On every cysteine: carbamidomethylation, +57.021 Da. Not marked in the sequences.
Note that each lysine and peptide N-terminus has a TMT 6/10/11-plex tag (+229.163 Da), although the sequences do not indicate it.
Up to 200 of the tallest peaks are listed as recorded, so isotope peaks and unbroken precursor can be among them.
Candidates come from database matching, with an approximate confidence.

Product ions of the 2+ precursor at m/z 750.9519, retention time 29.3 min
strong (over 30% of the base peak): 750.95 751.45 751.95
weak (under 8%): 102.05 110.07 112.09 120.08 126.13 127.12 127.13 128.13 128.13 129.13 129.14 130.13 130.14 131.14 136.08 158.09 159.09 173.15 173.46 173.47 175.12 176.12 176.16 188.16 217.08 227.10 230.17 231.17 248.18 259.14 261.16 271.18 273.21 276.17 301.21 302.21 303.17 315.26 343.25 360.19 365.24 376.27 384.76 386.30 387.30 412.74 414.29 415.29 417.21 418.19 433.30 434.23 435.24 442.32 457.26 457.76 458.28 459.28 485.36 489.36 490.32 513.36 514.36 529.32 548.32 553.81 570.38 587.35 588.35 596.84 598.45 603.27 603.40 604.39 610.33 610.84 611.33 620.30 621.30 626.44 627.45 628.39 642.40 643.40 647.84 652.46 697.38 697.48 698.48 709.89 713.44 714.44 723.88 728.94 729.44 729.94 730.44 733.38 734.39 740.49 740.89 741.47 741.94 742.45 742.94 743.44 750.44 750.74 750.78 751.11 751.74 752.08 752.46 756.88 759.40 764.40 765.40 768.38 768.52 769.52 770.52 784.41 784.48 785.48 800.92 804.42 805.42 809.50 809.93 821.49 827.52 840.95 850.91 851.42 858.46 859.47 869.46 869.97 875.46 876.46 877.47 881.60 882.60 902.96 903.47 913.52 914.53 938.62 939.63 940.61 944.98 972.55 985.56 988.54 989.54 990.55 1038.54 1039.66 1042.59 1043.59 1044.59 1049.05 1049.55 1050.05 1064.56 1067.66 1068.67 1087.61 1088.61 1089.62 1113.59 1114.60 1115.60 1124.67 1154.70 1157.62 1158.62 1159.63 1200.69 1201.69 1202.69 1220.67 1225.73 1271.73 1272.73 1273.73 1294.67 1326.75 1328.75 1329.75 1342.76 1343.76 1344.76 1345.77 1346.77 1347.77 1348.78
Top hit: ALVLAALGEGTTR
ID confidence: confident
Chemical formula: C63[13C]4H118N17[15N]O20
Precursor mass error: +1.2 ppm
Explained intensity: 78%
Bond coverage: 11 of 12
Species: Chaetomium thermophilum
Order not shown by the fragments: G10-T11
Peak annotations: 102.05 = imm E | 112.09 = imm R-NH3 | 126.13 = reporter ion | 127.12 = reporter ion | 127.13 = reporter ion | 128.13 = reporter ion | 128.13 = reporter ion | 129.13 = reporter ion | 129.14 = reporter ion | 130.13 = reporter ion | 130.14 = reporter ion | 131.14 = reporter ion | 158.09 = y1-NH3 | 175.12 = y1 | 176.12 = y1 iso1 | 230.17 = intact tag | 231.17 = intact tag iso1 | 259.14 = y2-NH3 | 273.21 = a1 | 276.17 = y2 | 301.21 = b1 | 302.21 = b1 iso1 | 360.19 = y3-NH3 | 386.30 = a2 | 387.30 = a2 iso1 | 414.29 = b2 | 415.29 = b2 iso1 | 417.21 = y4-NH3 | 434.23 = y4 | 435.24 = y4 iso1 | 485.36 = a3 | 513.36 = b3 | 514.36 = b3 iso1 | 598.45 = a4 | 603.27 = y6-NH3 | 620.30 = y6 | 621.30 = y6 iso1 | 626.44 = b4 | 627.45 = b4 iso1 | 697.48 = b5 | 698.48 = b5 iso1 | 733.38 = y7 | 734.39 = y7 iso1 | 741.94 = precursor-H2O++ | 742.45 = precursor-H2O++ iso1 | 742.94 = precursor-H2O++ iso2 | 743.44 = precursor-H2O++ iso3 | 750.95 = precursor++ | 751.45 = precursor++ iso1 | 751.95 = precursor++ iso2 | 752.46 = precursor++ iso3 | 768.52 = b6 | 769.52 = b6 iso1 | 770.52 = b6 iso2 | 804.42 = y8 | 805.42 = y8 iso1 | 875.46 = y9 | 876.46 = y9 iso1 | 881.60 = b7 | 882.60 = b7 iso1 | 938.62 = b8 | 939.63 = b8 iso1 | 988.54 = y10 | 989.54 = y10 iso1 | 990.55 = y10 iso2 | 1039.66 = a9 | 1067.66 = b9 | 1068.67 = b9 iso1 | 1087.61 = y11 | 1088.61 = y11 iso1 | 1089.62 = y11 iso2 | 1200.69 = y12 | 1201.69 = y12 iso1 | 1202.69 = y12 iso2 | 1225.73 = b11

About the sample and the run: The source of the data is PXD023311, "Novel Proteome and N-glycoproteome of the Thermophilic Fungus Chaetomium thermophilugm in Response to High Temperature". The origin of the sample is Thermochaetoides thermophila. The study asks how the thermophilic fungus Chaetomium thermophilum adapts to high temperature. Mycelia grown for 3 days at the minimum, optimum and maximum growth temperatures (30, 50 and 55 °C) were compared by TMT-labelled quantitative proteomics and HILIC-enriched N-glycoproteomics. Sample details: strain: CGMCC 3.17990; material: mycelium; medium: CCM medium; time: 3 days growth; temperature: 30, 50 and 55 °C mixed in one TMT set; fraction: 11. The proteins had been digested by trypsin. Instrument and fragmentation method: Q Exactive Plus, HCD.